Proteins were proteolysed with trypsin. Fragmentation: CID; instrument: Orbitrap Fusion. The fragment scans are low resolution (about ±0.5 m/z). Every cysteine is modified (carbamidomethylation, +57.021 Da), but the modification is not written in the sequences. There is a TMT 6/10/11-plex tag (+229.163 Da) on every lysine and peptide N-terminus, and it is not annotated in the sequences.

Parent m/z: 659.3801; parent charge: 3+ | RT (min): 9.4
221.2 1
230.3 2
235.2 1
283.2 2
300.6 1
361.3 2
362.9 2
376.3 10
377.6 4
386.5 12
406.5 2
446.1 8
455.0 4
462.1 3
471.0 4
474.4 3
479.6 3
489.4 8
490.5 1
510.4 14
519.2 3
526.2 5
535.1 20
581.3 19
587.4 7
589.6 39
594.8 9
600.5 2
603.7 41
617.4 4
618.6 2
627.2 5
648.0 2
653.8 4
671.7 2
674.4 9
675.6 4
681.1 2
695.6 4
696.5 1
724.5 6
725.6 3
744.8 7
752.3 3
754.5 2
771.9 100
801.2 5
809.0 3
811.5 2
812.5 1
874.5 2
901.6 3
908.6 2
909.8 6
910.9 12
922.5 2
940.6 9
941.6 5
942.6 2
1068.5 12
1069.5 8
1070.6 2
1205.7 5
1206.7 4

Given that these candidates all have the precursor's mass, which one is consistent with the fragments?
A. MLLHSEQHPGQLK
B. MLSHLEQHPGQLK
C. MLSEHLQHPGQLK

A

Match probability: 99%
Peaks accounted for: 376.3 y1 | 489.4 y2 | 617.4 y3 | 674.4 y4 | 386.5 y5++ | 908.6 y6 | 455.0 y6++ | 695.6 y10++ | 361.3 b1 | 474.4 b2 | 587.4 b3 | 724.5 b4 | 362.9 b4++ | 811.5 b5 | 940.6 b6 | 471.0 b6++ | 1068.5 b7 | 535.1 b7++ | 1205.7 b8 | 603.7 b8++ | 801.2 b12++ | 594.8 b8-H2O++ or b8-NH3++ | 490.5 y2 M+1 | 618.6 y3 M+1 | 675.6 y4 M+1 | 725.6 b4 M+1 | 812.5 b5 M+1 | 941.6 b6 M+1 | 1069.5 b7 M+1 | 1206.7 b8 M+1